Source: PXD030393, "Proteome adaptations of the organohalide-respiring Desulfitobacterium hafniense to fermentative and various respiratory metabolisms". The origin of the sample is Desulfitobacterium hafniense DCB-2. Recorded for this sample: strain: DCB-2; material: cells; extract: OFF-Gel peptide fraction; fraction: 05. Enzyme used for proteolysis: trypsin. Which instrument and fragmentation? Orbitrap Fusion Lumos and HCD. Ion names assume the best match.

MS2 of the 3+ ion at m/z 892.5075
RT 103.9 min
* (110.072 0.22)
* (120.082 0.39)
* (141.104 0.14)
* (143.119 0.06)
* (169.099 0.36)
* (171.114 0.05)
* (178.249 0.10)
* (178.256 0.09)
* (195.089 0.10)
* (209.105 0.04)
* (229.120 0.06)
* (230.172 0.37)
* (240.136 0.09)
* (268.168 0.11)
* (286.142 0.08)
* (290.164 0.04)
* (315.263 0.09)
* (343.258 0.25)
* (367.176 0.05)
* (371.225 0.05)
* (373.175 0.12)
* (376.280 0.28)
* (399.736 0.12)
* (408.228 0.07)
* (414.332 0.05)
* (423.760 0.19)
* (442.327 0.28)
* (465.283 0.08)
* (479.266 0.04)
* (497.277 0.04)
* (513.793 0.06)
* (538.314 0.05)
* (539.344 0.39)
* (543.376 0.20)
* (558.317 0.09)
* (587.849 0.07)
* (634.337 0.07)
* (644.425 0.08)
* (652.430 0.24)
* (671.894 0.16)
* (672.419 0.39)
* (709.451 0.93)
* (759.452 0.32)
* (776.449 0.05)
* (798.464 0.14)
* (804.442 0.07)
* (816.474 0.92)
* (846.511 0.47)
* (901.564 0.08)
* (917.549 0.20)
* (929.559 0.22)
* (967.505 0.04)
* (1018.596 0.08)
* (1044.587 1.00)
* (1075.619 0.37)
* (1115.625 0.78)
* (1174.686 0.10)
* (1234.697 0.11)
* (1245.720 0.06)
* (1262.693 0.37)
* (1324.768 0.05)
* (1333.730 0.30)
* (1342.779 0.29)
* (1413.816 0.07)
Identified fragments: y1 +K(+229.16) = 376.280, y2 +Y = 539.344, y3 +L = 652.430, y4 +G = 709.451, y5 +H = 846.511, y5 2+ = 423.760, y6 +A = 917.549, y7 +T = 1018.596, y8 +G = 1075.619, y8 2+ = 538.314, y9 +V = 1174.686, y9 2+ = 587.849, y10 +A = 1245.720, y11 +P = 1342.779, y11 2+ = 671.894, y12 +A = 1413.816, b1 +(+229.16)-L = 343.258, b2 +V = 442.327, b3 +T = 543.376, b4 +E = 672.419, b5 +S = 759.452, b6 +G = 816.474, b7 +I = 929.559, b8 +D = 1044.587, b9 +A = 1115.625, b10 +F = 1262.693, b11 +A = 1333.730, y11-H2O = 1324.768, b6-H2O = 798.464, a1 = 315.263, a2 = 414.332, a4 = 644.425, a7 = 901.564, a10 = 1234.697, internal AP-CO = 141.104, internal GI-CO = 143.119, internal AP = 169.099, internal GI = 171.114, internal HG = 195.089, internal AH = 209.105, internal ID = 229.120, internal APA = 240.136, internal PAV = 268.168, internal GID = 286.142, internal GTAH = 367.176, internal SGID = 373.175, internal PAVGTA = 497.277, immonium H = 110.072, immonium F = 120.082, cleaved tag = 230.172
Likeliest peptide: (+229.16)-LVTESGIDAFAPAVGTAHGLYK(+229.16) [99%]
Formula: C117[13C]8H197N27[15N]2O35
Theoretical neutral mass: 2674.4736 Da
Precursor error: +10.1 ppm
Explained intensity: 92%
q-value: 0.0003
Species: Desulfitobacterium hafniense
Neutral mass: 2674.501 Da